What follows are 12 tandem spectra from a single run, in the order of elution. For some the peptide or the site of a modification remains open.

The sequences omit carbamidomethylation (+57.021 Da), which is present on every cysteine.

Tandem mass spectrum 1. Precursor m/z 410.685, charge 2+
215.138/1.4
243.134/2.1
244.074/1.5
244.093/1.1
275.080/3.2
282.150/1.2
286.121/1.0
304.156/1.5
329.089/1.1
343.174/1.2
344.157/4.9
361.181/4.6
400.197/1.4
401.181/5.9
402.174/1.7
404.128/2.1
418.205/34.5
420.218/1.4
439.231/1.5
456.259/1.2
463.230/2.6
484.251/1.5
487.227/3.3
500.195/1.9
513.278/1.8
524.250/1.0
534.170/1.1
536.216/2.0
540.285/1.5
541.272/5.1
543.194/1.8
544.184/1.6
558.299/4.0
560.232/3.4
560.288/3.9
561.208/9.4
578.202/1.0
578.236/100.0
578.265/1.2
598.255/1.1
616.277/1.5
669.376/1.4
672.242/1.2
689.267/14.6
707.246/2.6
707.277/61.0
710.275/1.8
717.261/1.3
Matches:
#1 LECGGER: very likely, 95%
Backbone bonds with an ion: 4 of 6 | Order taken from the database: G5-R7
Peak identities: a2+ 215.138, b2+ 243.134, internal GGE 244.093, internal CGG 275.080, y3-H2O+ 343.174, y3-NH3+ 344.157, y3+ 361.181, y4-H2O+ 400.197, y4-NH3+ 401.181, precursor-NH3++ 402.174, y4+ 418.205, y5-NH3+ 561.208, y5+ 578.236, y6-H2O+ 689.267, y6+ 707.277

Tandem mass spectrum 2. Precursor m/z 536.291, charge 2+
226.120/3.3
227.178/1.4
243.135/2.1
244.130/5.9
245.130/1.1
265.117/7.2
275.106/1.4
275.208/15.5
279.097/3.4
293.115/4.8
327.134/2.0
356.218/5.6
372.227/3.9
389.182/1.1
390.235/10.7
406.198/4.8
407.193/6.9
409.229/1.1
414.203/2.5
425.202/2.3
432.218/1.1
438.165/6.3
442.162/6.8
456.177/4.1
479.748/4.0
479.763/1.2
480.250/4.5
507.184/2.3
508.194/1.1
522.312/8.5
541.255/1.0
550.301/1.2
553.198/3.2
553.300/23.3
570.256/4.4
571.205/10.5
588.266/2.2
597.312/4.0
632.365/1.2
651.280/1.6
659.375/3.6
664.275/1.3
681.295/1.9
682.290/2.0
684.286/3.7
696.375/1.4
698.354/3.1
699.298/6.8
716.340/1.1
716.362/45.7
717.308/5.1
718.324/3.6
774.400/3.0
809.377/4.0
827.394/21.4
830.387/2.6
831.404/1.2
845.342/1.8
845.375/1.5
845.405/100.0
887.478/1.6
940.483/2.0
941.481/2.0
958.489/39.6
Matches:
#1 IIEYYDKK: very likely, 95%
Backbone bonds with an ion: 6 of 7 | Order taken from the database: none
Peak identities: b2+ 227.178, internal IE 243.135, internal DK 244.130, internal EY-CO 265.117, internal EY-H2O 275.106, y2+ 275.208, internal YD 279.097, internal EY 293.115, internal YY 327.134, b3+ 356.218, y3-H2O+ 372.227, y3+ 390.235, internal IEY 406.198, internal YDK 407.193, y6-H2O++ 414.203, internal EYY-H2O 438.165, internal YYD 442.162, internal EYY 456.177, y7++ 479.748, y7++ isotope 480.250, y4+ 553.300, internal YYDK 570.256, internal EYYD 571.205, y5-H2O+ 698.354, y5+ 716.362, y6-H2O+ 827.394, y6+ 845.405, y7-H2O+ 940.483, y7-H2O+ isotope 941.481, y7+ 958.489

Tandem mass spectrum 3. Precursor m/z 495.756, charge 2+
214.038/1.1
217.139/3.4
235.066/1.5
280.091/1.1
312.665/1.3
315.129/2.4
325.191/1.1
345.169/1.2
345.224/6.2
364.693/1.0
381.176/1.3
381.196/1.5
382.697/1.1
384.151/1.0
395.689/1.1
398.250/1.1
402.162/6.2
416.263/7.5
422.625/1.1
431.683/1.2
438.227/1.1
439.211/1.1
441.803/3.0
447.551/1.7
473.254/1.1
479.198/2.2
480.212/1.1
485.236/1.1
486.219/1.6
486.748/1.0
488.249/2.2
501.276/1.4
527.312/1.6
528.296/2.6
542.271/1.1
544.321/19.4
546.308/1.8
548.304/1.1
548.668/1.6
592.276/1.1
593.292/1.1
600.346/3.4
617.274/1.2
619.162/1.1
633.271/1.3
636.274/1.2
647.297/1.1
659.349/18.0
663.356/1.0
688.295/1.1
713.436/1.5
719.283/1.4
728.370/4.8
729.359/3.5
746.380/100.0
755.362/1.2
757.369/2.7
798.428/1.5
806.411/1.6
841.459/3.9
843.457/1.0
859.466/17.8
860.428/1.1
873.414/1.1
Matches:
#1 MLSDQAVAR: near certain, 98%
Backbone bonds with an ion: 6 of 8 | Order taken from the database: V7-R9
Peak identities: a2+ 217.139, internal DQA 315.129, y3+ 345.224, y4-H2O+ 398.250, internal SDQA 402.162, y4+ 416.263, precursor-H2O++ 486.748, y5+ 544.321, y6+ 659.349, y7-H2O+ 728.370, y7-NH3+ 729.359, y7+ 746.380, y8-H2O+ 841.459, y8+ 859.466

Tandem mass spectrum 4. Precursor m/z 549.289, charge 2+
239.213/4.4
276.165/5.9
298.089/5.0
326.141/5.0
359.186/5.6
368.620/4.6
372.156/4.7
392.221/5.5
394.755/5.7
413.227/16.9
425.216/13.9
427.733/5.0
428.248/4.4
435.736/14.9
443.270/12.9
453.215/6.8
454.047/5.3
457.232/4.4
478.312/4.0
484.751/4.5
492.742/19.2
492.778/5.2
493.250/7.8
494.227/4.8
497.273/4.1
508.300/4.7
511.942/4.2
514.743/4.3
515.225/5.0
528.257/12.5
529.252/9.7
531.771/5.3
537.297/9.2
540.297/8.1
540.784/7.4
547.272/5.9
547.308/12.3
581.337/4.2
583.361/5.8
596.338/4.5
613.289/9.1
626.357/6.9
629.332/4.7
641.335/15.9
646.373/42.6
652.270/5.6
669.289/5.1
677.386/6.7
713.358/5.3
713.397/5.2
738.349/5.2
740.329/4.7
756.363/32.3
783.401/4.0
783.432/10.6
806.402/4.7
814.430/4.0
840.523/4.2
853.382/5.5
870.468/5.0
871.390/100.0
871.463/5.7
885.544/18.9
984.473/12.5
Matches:
#1 LIDDLDHTR: very likely, 90%
Backbone bonds with an ion: 7 of 8 | Order taken from the database: T8-R9
Peak identities: y2+ 276.165, y3+ 413.227, b8-H2O++ 453.215, b4+ 457.232, y8++ 492.742, y4+ 528.257, y5+ 641.335, y6-H2O+ 738.349, y6+ 756.363, y7-H2O+ 853.382, y7+ 871.390, y8+ 984.473

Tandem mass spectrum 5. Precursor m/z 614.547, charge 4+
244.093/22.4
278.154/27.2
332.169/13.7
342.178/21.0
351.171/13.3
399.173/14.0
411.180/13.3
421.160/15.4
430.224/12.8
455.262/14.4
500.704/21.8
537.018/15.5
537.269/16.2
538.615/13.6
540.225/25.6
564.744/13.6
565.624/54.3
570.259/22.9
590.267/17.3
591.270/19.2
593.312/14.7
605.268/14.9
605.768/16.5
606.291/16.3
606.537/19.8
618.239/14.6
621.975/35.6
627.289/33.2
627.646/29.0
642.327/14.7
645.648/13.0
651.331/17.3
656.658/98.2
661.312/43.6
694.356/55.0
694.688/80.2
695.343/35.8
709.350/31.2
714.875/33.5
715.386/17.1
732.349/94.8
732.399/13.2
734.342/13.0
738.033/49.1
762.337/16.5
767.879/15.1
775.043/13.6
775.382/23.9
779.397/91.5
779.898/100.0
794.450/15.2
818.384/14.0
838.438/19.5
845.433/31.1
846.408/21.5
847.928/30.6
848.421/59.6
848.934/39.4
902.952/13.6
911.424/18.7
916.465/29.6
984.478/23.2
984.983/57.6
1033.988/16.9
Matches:
#1 NEMISWHEIGRPQIHGYEMK: near certain, 98%
Backbone bonds with an ion: 10 of 19 | Order taken from the database: N1-E2, I9-H15, Y17-E18, M19-K20
Peak identities: b2+ 244.093, y2+ 278.154, internal SWH 411.180, internal SWHE 540.225, y14+++ 565.624, y4+ 570.259, b10-H2O++ 590.267, y5+ 627.289, y15+++ 627.646, y16+++ 656.658, y17+++ 694.356, y17+++ isotope 694.688, y12++ 714.875, y18+++ 738.033, y13++ 779.397, y13++ isotope 779.898, y14++ 847.928, y16++ 984.478

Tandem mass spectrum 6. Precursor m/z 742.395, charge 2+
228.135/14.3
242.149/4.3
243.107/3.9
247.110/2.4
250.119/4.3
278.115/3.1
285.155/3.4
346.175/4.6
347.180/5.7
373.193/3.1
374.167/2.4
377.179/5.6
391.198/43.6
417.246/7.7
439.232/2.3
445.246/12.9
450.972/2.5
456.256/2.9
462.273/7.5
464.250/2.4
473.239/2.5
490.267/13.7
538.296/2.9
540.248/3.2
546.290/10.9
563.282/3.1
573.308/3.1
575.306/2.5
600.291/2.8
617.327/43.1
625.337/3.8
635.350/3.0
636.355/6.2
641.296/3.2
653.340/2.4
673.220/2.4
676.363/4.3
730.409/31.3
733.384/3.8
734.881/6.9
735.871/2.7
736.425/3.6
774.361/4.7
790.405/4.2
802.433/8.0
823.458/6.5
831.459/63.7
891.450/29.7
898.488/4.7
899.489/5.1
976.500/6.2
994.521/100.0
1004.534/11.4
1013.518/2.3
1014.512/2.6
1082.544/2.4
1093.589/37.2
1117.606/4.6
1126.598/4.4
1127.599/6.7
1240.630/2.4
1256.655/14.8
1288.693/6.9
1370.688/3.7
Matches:
#1 VNYIYTIAELER: near certain, 99%
Backbone bonds with an ion: 7 of 11 | Order taken from the database: V1-Y3, L10-R12
Peak identities: internal NY-CO 250.119, internal NY 278.115, b3+ 377.179, internal NYI 391.198, y3+ 417.246, a4+ 462.273, b4-NH3+ 473.239, b4+ 490.267, y4+ 546.290, y5+ 617.327, y6+ 730.409, precursor-H2O++ 733.384, y7+ 831.459, y8+ 994.521

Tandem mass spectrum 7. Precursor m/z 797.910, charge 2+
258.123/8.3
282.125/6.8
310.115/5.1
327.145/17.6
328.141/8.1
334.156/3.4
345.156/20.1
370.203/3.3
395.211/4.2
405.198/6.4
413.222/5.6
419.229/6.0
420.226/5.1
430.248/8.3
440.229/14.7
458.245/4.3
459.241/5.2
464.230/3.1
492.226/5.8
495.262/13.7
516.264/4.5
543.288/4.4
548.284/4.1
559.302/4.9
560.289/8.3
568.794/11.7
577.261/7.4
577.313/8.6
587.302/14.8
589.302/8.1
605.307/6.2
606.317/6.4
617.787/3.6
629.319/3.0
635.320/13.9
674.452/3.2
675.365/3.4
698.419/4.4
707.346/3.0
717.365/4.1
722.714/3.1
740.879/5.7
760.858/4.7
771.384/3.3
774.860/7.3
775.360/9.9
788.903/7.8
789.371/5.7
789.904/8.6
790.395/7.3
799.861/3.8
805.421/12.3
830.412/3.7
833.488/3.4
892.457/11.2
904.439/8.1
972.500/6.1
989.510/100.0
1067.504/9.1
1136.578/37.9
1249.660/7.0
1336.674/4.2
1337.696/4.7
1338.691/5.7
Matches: not identified

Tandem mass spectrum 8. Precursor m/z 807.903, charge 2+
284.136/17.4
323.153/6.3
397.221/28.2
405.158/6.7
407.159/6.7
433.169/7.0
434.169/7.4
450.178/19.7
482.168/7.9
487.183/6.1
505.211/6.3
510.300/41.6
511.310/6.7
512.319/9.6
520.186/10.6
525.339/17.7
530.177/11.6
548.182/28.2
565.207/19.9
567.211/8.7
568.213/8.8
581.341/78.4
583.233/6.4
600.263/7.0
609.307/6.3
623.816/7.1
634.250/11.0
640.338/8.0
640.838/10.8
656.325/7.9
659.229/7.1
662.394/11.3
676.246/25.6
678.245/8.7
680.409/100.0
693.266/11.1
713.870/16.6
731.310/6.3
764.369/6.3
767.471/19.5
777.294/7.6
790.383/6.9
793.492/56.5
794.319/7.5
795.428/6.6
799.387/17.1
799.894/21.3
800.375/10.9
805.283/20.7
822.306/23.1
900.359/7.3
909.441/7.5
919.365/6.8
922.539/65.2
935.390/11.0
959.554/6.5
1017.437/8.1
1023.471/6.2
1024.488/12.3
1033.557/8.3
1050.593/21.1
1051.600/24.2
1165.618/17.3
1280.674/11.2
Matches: unknown

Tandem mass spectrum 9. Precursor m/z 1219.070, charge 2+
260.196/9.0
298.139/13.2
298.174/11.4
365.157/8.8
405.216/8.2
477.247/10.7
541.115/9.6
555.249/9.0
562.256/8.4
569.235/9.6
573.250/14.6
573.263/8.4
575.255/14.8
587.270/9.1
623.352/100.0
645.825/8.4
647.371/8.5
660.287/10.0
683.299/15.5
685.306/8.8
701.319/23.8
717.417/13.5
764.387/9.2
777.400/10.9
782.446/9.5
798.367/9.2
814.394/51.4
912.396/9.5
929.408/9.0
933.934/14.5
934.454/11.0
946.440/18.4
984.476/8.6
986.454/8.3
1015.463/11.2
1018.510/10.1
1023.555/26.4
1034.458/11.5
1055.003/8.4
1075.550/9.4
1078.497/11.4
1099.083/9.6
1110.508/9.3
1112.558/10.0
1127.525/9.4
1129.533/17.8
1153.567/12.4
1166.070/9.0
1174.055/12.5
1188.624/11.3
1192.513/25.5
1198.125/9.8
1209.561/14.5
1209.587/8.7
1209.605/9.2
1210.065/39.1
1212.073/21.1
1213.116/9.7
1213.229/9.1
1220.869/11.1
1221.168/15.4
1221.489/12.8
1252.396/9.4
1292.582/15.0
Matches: unassigned

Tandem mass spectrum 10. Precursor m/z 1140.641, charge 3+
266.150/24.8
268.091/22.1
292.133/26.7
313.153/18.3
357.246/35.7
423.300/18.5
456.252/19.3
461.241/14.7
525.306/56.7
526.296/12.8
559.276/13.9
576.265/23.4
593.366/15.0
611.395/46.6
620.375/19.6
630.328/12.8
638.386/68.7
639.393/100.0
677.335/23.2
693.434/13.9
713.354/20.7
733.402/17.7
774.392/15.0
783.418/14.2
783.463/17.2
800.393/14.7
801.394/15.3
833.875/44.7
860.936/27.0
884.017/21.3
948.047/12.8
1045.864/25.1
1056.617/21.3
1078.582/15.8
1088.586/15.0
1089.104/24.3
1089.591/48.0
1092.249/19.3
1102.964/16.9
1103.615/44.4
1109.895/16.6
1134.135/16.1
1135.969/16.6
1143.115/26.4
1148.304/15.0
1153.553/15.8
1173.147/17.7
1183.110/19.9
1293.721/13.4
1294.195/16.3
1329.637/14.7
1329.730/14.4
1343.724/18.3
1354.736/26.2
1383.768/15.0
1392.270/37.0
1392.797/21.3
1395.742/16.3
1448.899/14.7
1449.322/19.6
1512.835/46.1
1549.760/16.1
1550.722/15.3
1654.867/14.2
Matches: no confident match

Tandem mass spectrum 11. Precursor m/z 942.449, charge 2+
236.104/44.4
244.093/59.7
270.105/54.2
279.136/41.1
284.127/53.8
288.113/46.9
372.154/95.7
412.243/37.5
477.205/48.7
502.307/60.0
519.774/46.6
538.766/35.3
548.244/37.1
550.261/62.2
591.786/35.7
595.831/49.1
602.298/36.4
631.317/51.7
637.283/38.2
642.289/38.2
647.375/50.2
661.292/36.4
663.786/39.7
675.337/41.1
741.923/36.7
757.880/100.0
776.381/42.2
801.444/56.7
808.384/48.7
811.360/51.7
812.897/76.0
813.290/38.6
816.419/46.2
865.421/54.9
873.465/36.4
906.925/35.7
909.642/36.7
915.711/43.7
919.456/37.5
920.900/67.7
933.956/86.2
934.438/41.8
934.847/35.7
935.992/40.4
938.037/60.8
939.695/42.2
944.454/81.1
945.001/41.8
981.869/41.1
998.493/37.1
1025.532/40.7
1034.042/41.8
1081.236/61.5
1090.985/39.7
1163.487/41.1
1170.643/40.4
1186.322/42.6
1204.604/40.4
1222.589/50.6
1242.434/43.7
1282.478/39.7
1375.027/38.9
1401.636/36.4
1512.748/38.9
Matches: no confident match

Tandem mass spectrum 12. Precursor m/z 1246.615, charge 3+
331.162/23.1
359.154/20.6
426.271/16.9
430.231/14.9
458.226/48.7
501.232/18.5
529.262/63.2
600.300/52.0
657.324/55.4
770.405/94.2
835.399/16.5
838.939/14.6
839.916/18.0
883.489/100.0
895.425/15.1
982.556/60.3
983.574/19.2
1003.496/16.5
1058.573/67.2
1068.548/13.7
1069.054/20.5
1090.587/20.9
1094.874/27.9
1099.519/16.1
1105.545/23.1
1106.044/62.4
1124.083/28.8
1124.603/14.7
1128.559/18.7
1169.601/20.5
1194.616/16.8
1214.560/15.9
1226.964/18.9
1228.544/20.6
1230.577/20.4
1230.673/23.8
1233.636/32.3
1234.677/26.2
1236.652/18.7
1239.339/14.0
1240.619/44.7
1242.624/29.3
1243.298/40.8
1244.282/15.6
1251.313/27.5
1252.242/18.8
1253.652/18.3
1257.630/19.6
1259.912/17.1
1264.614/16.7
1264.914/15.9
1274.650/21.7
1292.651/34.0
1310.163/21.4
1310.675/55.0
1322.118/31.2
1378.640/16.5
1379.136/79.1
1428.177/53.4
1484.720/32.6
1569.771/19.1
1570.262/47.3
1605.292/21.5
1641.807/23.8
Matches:
#1 GSDVVAAGLLVNDWMGFCGLDTTAHEISVIESVFK: toss-up, 45%
#2 GSDVIGAGLLVNDWMGFCGLDTTAHEISVIESVFK: toss-up, 40%
Peak identities, assuming the first: a4+ 331.162, b4+ 359.154, a5+ 430.231, b5+ 458.226, b6+ 529.262, b7+ 600.300, b8+ 657.324, b9+ 770.405, b10+ 883.489, b11+ 982.556, y18++ 1003.496, y20++ 1105.545, precursor-H2O+++ 1240.619, y24++ 1378.640, y25++ 1428.177, y26++ 1484.720, y28++ 1569.771, y28++ isotope 1570.262, y29++ 1605.292

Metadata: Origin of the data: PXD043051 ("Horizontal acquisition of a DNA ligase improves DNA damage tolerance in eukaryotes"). Sampled organism(s): Adineta vaga. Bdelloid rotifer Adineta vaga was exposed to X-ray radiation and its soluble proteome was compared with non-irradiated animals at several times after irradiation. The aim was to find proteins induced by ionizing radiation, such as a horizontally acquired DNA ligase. Recorded for this sample: material: whole animal soluble protein extract. The proteins had been digested by trypsin. The data come from timsTOF Pro.